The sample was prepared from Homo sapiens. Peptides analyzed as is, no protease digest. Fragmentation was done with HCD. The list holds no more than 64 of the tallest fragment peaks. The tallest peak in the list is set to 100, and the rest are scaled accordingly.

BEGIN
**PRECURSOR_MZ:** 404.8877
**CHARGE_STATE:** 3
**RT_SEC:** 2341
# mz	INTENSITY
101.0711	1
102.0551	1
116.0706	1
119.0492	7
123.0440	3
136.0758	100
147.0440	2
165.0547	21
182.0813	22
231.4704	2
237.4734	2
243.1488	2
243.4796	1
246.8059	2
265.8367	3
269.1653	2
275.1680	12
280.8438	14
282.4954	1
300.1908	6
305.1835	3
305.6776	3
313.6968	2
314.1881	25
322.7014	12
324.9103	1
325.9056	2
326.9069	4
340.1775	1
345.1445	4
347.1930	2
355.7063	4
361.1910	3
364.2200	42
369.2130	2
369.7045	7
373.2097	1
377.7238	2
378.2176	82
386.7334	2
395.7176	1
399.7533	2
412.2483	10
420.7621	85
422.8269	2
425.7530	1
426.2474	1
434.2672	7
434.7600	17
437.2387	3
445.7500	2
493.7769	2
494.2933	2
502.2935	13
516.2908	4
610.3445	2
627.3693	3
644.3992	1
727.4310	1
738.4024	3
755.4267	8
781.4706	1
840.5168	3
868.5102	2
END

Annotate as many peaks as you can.
182.0813  y1
345.1445  y2
627.3693  b5
314.1881  b5^2
755.4267  b6
378.2176  b6^2
868.5102  b7
434.7600  b7^2
516.2908  b8^2
610.3445  b5-NH3
305.1835  b5-H2O^2
305.6776  b5-NH3^2
738.4024  b6-NH3
369.2130  b6-H2O^2
369.7045  b6-NH3^2
425.7530  b7-H2O^2
426.2474  b7-NH3^2
727.4310  a6
840.5168  a7
101.0711  Imm-Q
102.0551  Imm-E
136.0758  Imm-Y

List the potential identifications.
- RRKGEQIYY (prob. 99%)

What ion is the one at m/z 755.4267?
m/z 755.4267: b6, the first 6 residues (RRKGEQ), charge 1+.

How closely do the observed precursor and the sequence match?
Since the calculated m/z is 404.8876, the error works out to +0.1 ppm.

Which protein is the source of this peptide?
Lymphocyte antigen 86 (LY86, O95711), residues 114 to 122.